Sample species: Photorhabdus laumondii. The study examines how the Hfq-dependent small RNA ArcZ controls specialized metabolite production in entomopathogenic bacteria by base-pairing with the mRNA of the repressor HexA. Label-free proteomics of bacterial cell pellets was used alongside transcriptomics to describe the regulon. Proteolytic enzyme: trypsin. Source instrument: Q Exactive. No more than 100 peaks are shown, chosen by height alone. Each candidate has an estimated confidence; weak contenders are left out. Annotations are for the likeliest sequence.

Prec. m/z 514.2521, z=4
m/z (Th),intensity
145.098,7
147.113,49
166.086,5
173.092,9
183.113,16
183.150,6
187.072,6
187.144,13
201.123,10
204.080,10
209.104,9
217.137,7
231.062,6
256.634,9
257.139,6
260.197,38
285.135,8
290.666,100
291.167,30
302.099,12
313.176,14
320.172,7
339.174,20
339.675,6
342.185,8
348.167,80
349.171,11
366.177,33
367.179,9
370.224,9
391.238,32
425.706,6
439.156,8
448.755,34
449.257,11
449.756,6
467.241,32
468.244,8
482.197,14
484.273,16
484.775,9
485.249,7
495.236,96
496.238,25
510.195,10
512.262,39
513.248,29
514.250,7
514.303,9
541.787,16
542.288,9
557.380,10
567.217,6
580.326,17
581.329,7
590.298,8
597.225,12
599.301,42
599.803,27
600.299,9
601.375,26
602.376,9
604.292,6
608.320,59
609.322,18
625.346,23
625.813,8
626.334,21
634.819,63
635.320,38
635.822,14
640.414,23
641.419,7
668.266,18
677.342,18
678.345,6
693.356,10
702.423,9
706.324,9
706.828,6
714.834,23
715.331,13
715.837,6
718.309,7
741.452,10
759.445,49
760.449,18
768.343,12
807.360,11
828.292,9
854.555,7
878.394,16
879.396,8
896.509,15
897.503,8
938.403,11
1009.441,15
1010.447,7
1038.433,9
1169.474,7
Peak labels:
* 147.11 = y1
* 260.20 = y2
* 391.24 = y3
* 601.38 = y5
* 702.42 = y6
* 759.45 = y7
* 896.51 = y8
* 448.76 = y8++
* 484.27 = y9++
* 541.79 = y10++
* 599.30 = y11++
* 634.82 = y12++
* 714.83 = y13++
* 366.18 = b3
* 626.33 = b5
* 590.30 = y11-H2O++
* 625.81 = y12-H2O++
* 706.32 = y13-NH3++
* 348.17 = b3-H2O
* 495.24 = b4-H2O
* 608.32 = b5-H2O
* 718.31 = b13-H2O++
* 201.12 = a2
* 514.25 = precursor++++
* 187.07 = AD internal
* 209.10 = AH internal
* 231.06 = DD internal
* 257.14 = HF-CO internal
* 285.14 = HF internal
* 302.10 = ADD internal
* 342.19 = PIM internal
* 439.16 = DDAH internal
* 349.17 = b3-H2O iso1
* 367.18 = b3 iso1
* 449.26 = y8++ iso1
* 449.76 = y8++ iso2
* 484.78 = y9++ iso1
* 496.24 = b4-H2O iso1
* 542.29 = y10++ iso1
* 599.80 = y11++ iso1
* 600.30 = y11++ iso2
* 602.38 = y5 iso1
* 609.32 = b5-H2O iso1
* 635.32 = y12++ iso1
* 635.82 = y12++ iso2
* 706.83 = y13-NH3++ iso1
* 715.33 = y13++ iso1
* 715.84 = y13++ iso2
* 760.45 = y7 iso1
* 897.50 = y8 iso1
Peptide: EVHFIC(+57.02)ADDAHGTPIMLK
How sure: near certain
Next best: none found
Modified residues: carbamidomethylation on C6
Molecular formula: C90H140N24O27S2
Calculated monoisotopic mass: 2052.9761 Da
Error: +1.5 ppm
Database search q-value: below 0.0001
From protein: Methionine--tRNA ligase (metG, Q7N6J6)
Protein's organism: Photorhabdus laumondii
Precursor neutral mass: 2052.979 Da